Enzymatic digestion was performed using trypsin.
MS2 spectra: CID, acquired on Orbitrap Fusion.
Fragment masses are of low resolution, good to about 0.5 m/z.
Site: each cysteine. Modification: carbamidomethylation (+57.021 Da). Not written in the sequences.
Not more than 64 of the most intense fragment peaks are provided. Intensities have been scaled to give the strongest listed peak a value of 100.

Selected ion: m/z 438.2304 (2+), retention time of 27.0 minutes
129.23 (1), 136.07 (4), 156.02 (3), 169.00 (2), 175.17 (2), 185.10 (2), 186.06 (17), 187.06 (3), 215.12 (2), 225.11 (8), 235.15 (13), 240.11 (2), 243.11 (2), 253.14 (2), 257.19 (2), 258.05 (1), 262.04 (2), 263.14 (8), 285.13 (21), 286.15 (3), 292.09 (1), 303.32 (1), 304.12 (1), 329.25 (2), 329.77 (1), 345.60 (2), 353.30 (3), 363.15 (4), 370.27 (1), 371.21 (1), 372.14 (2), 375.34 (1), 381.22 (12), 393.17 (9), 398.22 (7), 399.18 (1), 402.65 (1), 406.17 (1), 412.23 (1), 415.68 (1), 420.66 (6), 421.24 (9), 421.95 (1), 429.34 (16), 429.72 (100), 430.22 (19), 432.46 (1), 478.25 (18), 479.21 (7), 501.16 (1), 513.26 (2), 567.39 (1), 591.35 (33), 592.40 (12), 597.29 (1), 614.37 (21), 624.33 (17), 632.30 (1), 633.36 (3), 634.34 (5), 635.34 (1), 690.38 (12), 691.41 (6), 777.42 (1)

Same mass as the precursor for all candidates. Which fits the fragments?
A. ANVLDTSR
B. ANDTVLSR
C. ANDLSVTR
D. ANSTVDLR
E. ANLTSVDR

Option: A; peptide: ANVLDTSR.

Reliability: very strong
Explained peaks: y3 363.15, y4 478.25, y5 591.35, y6 690.38, y6++ 345.60, b2 186.06, b3 285.13, b4 398.22, b6 614.37, b4-NH3 381.22, prec-H2O++ 429.72, prec-NH3++ 430.22, b4 iso1 399.18, y4 iso1 479.21, y5 iso1 592.40, y6 iso1 691.41